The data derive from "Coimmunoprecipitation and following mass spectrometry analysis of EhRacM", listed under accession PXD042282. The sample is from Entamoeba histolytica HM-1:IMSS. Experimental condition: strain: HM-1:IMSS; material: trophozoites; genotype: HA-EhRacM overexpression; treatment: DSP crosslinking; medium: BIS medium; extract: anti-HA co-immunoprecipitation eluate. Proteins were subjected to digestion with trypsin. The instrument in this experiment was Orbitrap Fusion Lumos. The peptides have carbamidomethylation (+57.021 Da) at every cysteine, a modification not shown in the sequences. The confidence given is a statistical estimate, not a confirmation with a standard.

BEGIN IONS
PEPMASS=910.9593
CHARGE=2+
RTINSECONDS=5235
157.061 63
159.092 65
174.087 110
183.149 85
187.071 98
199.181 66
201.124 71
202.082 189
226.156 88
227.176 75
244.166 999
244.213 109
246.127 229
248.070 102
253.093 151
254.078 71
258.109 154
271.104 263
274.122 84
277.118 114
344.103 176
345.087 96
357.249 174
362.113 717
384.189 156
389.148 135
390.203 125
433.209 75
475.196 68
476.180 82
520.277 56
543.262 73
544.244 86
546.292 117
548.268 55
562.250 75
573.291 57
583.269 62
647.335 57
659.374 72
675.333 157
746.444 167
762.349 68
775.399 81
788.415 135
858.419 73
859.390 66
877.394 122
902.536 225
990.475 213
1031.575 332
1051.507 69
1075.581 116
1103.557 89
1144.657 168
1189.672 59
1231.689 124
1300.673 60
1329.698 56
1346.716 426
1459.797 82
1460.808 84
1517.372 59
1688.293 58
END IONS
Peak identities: 174.087 [a(2)]; 187.071 [int EG]; 199.181 [int II-CO]; 201.124 [int SL]; 202.082 [b(2)]; 226.156 [y(2)-H2O]; 227.176 [int II]; 244.166 [y(2)]; 246.127 [int CI-CO]; 248.070 [int SC]; 274.122 [int CI]; 277.118 [int FE]; 344.103 [b(3)-H2O]; 345.087 [b(3)-NH3]; 357.249 [y(3)]; 362.113 [b(3)]; 389.148 [int CID]; 390.203 [int FEI]; 433.209 [int EGVF]; 475.196 [b(4)]; 476.180 [int SCID]; 746.444 [y(6)]; 902.536 [y(8)]; 1031.575 [y(9)]; 1144.657 [y(10)]; 1231.689 [y(11)]; 1329.698 [y(12)-NH3]; 1346.716 [y(12)]; 1459.797 [y(13)]; 1460.808 [y(13) 13C]
Top candidate: NSCIDSLEGVFEIIPK [99%]
Modifications: only the fixed ones | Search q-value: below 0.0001 | Protein's organism: Entamoeba histolytica | Neutral mass: 1819.904 Da